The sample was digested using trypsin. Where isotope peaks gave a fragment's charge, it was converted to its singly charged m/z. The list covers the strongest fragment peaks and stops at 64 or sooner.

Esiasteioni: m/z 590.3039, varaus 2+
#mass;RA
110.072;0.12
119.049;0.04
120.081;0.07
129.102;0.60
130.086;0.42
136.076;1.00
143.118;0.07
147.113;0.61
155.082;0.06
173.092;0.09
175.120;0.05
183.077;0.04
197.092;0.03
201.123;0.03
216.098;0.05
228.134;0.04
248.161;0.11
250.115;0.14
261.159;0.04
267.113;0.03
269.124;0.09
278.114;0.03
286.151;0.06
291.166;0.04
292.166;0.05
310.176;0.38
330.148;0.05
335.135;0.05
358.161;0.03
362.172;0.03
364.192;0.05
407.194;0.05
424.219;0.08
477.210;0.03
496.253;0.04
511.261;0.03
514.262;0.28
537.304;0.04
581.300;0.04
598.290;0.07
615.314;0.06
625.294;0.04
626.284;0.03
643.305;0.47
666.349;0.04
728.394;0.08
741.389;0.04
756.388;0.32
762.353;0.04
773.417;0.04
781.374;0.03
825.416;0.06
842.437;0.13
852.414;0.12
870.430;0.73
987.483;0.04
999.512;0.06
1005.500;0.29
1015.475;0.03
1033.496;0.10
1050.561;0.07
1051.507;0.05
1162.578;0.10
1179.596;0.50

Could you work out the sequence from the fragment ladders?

The precursor is at m/z 590.3039, its charge is 2+, and its neutral mass is 1178.593 Da.

The y ladder begins at 19.018 (water plus a proton) and is read from the C-terminus:
y1 147.113: +128.095 = K
y2 310.176: +163.063 = Y
y3 424.219: +114.043 = N
y4 537.304: +113.085 = L/I
y5 666.349: +129.045 = E
y6 781.374: +115.025 = D
y8 1050.561: +269.187 = perhaps L/I + R (order unknown)
Going from the last y ion to the whole peptide (MH+): 129.04 = E

From the N-terminus, the b series, with one proton (1.007) as its origin:
b2 286.151: +285.144 = perhaps E + R, or V + W (order unknown)
b4 514.262: +228.111 = perhaps D + L/I, or E + V, or M + P (order unknown)
b5 643.305: +129.043 = E
b6 756.388: +113.083 = L/I
b7 870.430: +114.042 = N
b8 1033.496: +163.066 = Y
Spacing between the final b ion and MH+ minus water: 128.09 = K

Across the two ladders, b 286.151 to the complement of y 1050.561: 156.10 = R
Across the two ladders, b 286.151 to the complement of y 781.374: 113.08 = L/I

The matched peptide is ERLDELNYK, calculated mass 1178.593 Da. The masses do not tell L from I, so that choice is not read from the ladders.

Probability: 99%
Interpreted peaks:
m/z 129.102: y1-H2O
m/z 130.086: y1-NH3
m/z 136.076: Y immonium
m/z 147.113: y1
m/z 228.134: internal LN
m/z 269.124: b2-NH3
m/z 278.114: internal NY
m/z 286.151: b2
m/z 292.166: y2-H2O
m/z 310.176: y2
m/z 358.161: internal LDE
m/z 407.194: y3-NH3
m/z 424.219: y3
m/z 496.253: b4-H2O
m/z 514.262: b4
m/z 537.304: y4
m/z 581.300: precursor-H2O++
m/z 615.314: a5
m/z 625.294: b5-H2O
m/z 626.284: b5-NH3
m/z 643.305: b5
m/z 666.349: y5
m/z 728.394: a6
m/z 756.388: b6
m/z 781.374: y6
m/z 842.437: a7
m/z 852.414: b7-H2O
m/z 870.430: b7
m/z 1005.500: a8
m/z 1033.496: b8
m/z 1050.561: y8
m/z 1179.596: precursor